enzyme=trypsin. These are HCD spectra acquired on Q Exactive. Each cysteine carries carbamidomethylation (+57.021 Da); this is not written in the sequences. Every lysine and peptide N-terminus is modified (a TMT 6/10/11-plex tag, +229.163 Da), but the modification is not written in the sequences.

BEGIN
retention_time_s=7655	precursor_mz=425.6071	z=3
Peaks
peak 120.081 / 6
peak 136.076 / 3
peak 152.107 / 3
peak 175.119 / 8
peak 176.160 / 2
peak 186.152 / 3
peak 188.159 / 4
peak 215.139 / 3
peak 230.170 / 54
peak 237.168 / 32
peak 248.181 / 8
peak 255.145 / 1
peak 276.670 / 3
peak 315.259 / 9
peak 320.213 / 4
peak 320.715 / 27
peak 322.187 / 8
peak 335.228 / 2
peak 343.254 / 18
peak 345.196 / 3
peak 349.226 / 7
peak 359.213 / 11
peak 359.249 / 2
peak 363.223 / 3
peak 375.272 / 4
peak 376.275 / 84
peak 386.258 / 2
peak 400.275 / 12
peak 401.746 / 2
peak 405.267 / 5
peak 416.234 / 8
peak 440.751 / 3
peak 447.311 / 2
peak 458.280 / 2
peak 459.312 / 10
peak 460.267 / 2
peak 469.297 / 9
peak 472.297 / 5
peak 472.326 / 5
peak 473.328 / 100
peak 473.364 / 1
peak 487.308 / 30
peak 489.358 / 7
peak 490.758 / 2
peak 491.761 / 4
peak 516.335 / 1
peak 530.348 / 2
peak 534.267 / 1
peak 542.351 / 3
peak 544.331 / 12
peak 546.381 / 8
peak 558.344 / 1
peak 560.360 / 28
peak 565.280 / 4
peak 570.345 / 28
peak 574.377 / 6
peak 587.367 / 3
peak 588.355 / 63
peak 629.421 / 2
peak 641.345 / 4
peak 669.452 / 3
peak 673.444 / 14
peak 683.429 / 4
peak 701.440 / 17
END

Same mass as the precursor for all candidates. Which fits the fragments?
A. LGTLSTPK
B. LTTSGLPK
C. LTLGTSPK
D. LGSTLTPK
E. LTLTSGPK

D, i.e. LGSTLTPK. Tally of matched b and y ions: 7 for A, 4 for B, 5 for C, 9 for D and 5 for E.

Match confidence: confident
Matched peaks: 376.275 (y1), 473.328 (y2), 237.168 (y2++), 574.377 (y3), 343.254 (b1), 400.275 (b2), 487.308 (b3), 588.355 (b4), 701.440 (b5), 359.249 (y1-NH3), 669.452 (y4-H2O), 335.228 (y4-H2O++), 469.297 (b3-H2O), 570.345 (b4-H2O), 683.429 (b5-H2O), 315.259 (a1), 459.312 (a3), 560.360 (a4), 673.444 (a5), 215.139 (int. TL), 230.170 (tag ion)